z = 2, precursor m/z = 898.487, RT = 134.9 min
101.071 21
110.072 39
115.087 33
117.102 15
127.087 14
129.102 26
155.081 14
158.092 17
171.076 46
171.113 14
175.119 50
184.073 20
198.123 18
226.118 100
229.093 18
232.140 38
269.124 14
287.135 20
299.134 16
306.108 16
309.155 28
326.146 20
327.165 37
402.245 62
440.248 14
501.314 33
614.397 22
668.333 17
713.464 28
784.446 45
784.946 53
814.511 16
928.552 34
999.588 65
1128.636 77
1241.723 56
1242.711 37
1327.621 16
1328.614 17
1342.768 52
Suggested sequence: GGNPQTLEANTVLVAVGR [99%]
Modifications: none | Elemental formula: C76H130N24O26 | Intensity explained: 76% | Precursor neutral mass: 1794.959 Da
Interpreted peaks: 101.07 is imm. Q; 158.09 is y1-NH3; 171.11 is internal VA; 175.12 is y1; 198.12 is internal PQ-CO; 226.12 is internal PQ; 229.09 is b3; 232.14 is y2; 269.12 is internal GNP; 287.14 is internal ANT; 309.16 is internal PQT-H2O; 326.15 is b4; 327.17 is internal PQT; 402.25 is y4; 440.25 is internal PQTL; 501.31 is y5; 614.40 is y6; 668.33 is b7; 713.46 is y7; 784.45 is y15 2+; 784.95 is y15 2+ isotope; 814.51 is y8; 928.55 is y9; 999.59 is y10; 1128.64 is y11; 1241.72 is y12; 1342.77 is y13

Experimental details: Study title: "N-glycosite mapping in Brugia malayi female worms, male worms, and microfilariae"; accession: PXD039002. The sample is from Brugia malayi. Sample details: material: whole worms; time: adult male; treatment: PNGase F deglycosylation in 18O water; extract: total tryptic peptides (no enrichment). The protease used was trypsin. Mass spectrometer used: Q Exactive.